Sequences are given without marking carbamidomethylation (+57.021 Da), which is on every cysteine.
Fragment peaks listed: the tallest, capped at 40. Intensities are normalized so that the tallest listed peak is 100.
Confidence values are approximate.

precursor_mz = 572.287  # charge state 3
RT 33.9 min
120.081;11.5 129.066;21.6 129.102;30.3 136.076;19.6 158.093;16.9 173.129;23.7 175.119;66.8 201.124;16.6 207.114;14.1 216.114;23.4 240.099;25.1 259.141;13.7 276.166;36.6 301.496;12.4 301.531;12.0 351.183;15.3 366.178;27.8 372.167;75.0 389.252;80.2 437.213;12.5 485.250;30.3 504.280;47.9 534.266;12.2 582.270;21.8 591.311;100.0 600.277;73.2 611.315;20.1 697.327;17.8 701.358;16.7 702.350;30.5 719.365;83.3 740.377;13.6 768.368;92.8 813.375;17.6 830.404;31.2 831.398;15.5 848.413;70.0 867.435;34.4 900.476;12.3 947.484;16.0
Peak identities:
  136.076 imm Y
  158.093 y1-NH3
  175.119 y1
  207.114 a2
  259.141 y2-NH3
  276.166 y2
  351.183 y6-H2O++
  366.178 int. HID
  372.167 b3
  389.252 y3
  437.213 int. AHID
  485.250 b4
  504.280 y4
  582.270 b5-H2O
  591.311 y5
  600.277 b5
  697.327 b6
  701.358 y6-H2O
  702.350 y6-NH3
  719.365 y6
  740.377 a7
  768.368 b7
  830.404 y7-H2O
  848.413 y7
  867.435 b8
  947.484 y8
Shortlist:
1. YAHIDPAVEQSDLTR, probability 99%
PTMs: none
Formula: C74H115N21O26
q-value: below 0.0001
Precursor neutral mass: 1713.839 Da

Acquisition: The sample comes from Streptomyces peucetius subsp. caesius. The peptides result from digestion with trypsin. Acquisition details: instrument Q Exactive HF, fragmentation HCD.